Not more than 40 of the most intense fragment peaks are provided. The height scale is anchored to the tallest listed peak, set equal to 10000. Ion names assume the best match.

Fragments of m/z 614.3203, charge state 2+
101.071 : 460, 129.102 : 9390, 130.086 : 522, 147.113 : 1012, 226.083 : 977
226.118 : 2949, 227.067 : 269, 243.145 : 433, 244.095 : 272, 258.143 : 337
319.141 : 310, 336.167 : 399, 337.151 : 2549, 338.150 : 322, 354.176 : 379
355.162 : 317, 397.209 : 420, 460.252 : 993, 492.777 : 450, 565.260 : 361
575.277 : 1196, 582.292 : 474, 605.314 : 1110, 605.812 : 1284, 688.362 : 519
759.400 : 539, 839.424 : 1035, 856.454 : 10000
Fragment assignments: y8+ = 856.454 | y1-H2O+ = 129.102 | parent-NH3++ = 605.812 | y5+ = 575.277 | parent-H2O++ = 605.314 | y8-NH3+ = 839.424 | y1+ = 147.113 | y4+ = 460.252 | b2-H2O+ = 226.083 | y7+ = 759.400 | y1-NH3+ = 130.086 | y6+ = 688.362 | internal-PALDNA = 582.292 | Imm-Q = 101.071 | y9++ = 492.777 | internal-NK = 243.145 | internal-PALD = 397.209 | b3-H2O+ = 354.176 | y2-NH3+ = 258.143 | b3-NH3+ = 355.162 | b2+ = 244.095 | b2-NH3+ = 227.067
Putative IDs: {"ENKPALDNAQK": "confident"}
Chemical formula: C51H86N16O19 | Calculated monoisotopic mass: 1226.6255 Da | Intensity explained: 82% | Bonds covered: 7 of 10 | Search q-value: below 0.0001 | Protein: Ribosome-binding ATPase YchF (ychF, A0A9R0P5J1)

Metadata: Sampled organism(s): Amycolatopsis mediterranei S699. Proteome profiling compares wild type Amycolatopsis mediterranei S699 with the mutant DCO#34, which produces 24-desmethylrifamycin B, at 42 h and 96 h of growth to study how rifamycin and its analog are made. A strain that does not produce the analog serves as negative control. Sample details: material: cells. The enzyme used for digestion was trypsin. Source instrument: Q Exactive.